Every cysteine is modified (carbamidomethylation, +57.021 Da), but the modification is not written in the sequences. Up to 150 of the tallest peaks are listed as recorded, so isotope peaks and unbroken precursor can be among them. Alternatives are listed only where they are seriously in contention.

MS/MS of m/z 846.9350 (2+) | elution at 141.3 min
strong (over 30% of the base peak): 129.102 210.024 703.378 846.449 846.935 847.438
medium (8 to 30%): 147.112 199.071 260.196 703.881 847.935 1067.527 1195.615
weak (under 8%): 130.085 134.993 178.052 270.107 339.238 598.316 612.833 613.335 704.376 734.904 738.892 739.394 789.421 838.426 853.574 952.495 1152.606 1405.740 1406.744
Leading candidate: DTAPLKDAYSIEELK
Assignment confidence: 99%
Chemical formula: C75H121N17O27 | Error: -3.7 ppm | Cleavages seen: 8 of 14 | Protein: Aspartate-semialdehyde dehydrogenase (asd, Q88LE4) | Residues: 50-64 | Protein's organism: Pseudomonas putida | Neutral mass: 1691.855 Da
Peak labels: parent++ at 846.935 | parent++ isotope at 847.438 | y12++ at 703.378 | y1-H2O at 129.102 | y12++ isotope at 703.881 | y2 at 260.196 | y9 at 1067.527 | parent++ 2nd isotope at 847.935 | y1 at 147.112 | b2-H2O at 199.071 | y10 at 1195.615 | y13++ at 738.892 | y12 at 1405.740 | b3-H2O at 270.107 | int(PLK) at 339.238 | y1-NH3 at 130.085 | y12 isotope at 1406.744 | y10++ at 598.316 | y13++ isotope at 739.394 | parent-NH3++ at 838.426 | y14++ at 789.421 | y8 at 952.495

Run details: Sample: Pseudomonas putida KT2440. Sample details: strain: PaW85 (KT2440 isogenic); material: whole cells; genotype: rluA deletion; medium: M9 glucose + casamino acids; time: mid-log phase. Enzyme used for proteolysis: trypsin. Mass spectrometer used: LTQ Orbitrap XL.